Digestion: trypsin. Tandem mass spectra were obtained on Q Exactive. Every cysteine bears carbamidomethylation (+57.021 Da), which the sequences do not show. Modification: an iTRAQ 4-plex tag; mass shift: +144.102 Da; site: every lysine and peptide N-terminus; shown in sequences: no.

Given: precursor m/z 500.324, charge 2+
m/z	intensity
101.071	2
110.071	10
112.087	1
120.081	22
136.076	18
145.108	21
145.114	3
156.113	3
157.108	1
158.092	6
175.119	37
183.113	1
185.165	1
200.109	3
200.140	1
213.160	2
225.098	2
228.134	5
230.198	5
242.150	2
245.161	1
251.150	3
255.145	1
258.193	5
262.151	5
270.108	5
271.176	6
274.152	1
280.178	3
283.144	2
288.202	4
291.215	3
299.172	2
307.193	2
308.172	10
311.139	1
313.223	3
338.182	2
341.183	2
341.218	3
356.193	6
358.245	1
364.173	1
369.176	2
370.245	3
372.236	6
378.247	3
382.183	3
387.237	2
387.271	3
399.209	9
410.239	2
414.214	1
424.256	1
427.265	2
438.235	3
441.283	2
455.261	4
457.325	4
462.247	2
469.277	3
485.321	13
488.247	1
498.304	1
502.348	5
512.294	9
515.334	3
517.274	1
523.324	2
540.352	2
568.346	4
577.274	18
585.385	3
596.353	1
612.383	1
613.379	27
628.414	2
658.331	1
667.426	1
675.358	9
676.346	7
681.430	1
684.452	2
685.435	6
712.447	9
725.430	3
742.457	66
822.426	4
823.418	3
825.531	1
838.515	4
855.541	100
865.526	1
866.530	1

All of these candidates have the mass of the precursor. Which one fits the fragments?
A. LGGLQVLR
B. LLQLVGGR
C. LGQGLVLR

Answer: A

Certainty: secure
Ion assignments:
y1 175.119
y2 288.202
y3 387.271
y4 515.334
y5 628.414
y6 685.435
y7 742.457
b1 258.193
b3 372.236
b4 485.321
b5 613.379
b6 712.447
b7 825.531
y1-18 157.108
y1-17 158.092
y2-17 271.176
y3-17 370.245
y4-17 498.304
y7-17 725.430
b5-17 596.353
a1 230.198
a4 457.325
a5 585.385
a6 684.452
internal GGL 228.134
internal GLQ 299.172
internal LQV 341.218
internal GGLQ 356.193
imm Q 101.071
imm R-17 112.087
whole tag 145.108